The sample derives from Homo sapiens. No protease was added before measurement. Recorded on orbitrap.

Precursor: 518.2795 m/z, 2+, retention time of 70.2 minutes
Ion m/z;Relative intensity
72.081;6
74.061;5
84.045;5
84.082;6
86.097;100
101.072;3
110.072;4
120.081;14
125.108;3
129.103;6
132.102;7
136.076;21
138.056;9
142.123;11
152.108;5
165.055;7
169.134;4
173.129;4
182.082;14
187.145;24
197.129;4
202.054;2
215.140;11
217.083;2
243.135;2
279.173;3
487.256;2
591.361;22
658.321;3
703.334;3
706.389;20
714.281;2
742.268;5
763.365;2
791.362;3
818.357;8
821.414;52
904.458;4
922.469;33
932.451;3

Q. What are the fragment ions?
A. 132.10 = y1; 279.17 = y2; 591.36 = y5; 706.39 = y6; 821.41 = y7; 922.47 = y8; 215.14 = b2; 658.32 = b6; 904.46 = b8; 197.13 = b2-H2O; 187.15 = a2; 217.08 = internal TD; 72.08 = imm(V); 74.06 = imm(T); 86.10 = imm(L/I); 120.08 = imm(F)

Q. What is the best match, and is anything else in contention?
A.
- LTDDGRVFL (prob. 99%)

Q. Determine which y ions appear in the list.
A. y1, y2, y5, y6, y7 and y8.